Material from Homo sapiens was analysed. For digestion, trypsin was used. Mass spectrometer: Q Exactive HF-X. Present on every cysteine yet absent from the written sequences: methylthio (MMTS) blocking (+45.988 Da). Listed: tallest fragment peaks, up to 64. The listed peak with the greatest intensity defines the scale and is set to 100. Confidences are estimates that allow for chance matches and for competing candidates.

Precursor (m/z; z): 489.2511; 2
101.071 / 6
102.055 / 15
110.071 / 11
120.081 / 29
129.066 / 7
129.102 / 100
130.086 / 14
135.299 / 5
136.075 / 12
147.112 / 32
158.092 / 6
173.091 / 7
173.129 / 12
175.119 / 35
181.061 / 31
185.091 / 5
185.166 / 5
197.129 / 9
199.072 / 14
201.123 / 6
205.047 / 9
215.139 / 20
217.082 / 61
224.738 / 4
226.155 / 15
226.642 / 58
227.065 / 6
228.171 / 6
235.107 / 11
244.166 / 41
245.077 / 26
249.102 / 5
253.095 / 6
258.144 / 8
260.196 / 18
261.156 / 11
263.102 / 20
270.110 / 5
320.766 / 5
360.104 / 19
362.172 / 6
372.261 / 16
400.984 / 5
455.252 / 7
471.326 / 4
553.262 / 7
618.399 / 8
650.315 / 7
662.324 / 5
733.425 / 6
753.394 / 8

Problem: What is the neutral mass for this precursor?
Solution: 976.488 Da [(m/z − 1.00728) × 2].

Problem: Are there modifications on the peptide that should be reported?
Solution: No, none.

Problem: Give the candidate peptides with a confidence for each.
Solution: DEDFVKPK
Confidence in the match: 0.99

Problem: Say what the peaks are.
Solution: 129.102 -> y1-18; 217.082 -> a2; 244.166 -> y2; 147.112 -> y1; 120.081 -> Imm-F; 245.077 -> b2; 360.104 -> b3; 372.261 -> y3; 226.155 -> y2-18; 102.055 -> Imm-E; 130.086 -> y1-17; 618.399 -> y5; 227.065 -> b2-18; 733.425 -> y6; 362.172 -> internal-DFV; 471.326 -> y4

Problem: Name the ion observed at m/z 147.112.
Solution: m/z 147.112 represents y1, namely the last residue (K), charge 1+.

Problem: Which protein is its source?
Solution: NSFL1 cofactor p47 (NSFL1C, Q9UNZ2), residues 240 to 247.

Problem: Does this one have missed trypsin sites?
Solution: There are none.